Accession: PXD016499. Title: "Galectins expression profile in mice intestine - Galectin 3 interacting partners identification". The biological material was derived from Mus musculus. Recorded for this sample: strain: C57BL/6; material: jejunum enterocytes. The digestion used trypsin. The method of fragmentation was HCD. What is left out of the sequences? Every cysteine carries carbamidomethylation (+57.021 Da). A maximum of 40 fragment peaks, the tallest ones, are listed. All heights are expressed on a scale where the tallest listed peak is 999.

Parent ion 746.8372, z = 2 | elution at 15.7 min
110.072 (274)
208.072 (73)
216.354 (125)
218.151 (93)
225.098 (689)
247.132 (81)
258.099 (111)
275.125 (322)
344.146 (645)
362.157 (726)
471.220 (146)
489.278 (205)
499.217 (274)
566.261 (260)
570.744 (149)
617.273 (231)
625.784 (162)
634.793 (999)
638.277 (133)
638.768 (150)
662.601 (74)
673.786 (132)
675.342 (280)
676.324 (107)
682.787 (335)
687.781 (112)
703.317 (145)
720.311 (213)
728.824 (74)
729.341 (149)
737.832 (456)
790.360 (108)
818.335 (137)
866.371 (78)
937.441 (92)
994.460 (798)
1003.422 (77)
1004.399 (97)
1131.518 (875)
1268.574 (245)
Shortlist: {"SHHHGFDADRDAK": "99%"}
Modified residues: none; Calculated monoisotopic mass: 1491.6603 Da; Precursor error: -0.3 ppm; Explained intensity: 77%; Bonds covered: 8 of 12; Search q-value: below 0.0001; Protein match: Annexin A13 (Anxa13, Q99JG3); Organism: Mus musculus; Precursor neutral mass: 1491.660 Da; Order taken from the database: S1-H2, F6-D7, A8-D9, R10-D11
Marked peaks:
- 218.151: y2
- 489.278: y4
- 675.342: y6
- 937.441: y8
- 994.460: y9
- 1131.518: y10
- 566.261: y10 2+
- 1268.574: y11
- 634.793: y11 2+
- 225.098: b2
- 362.157: b3
- 499.217: b4
- 818.335: b7
- 1004.399: b9
- 673.786: b12 2+
- 625.784: y11-H2O 2+
- 344.146: b3-H2O
- 471.220: a4
- 737.832: precursor-H2O 2+
- 247.132: internal-HH-CO
- 275.125: internal-HH
- 110.072: H immonium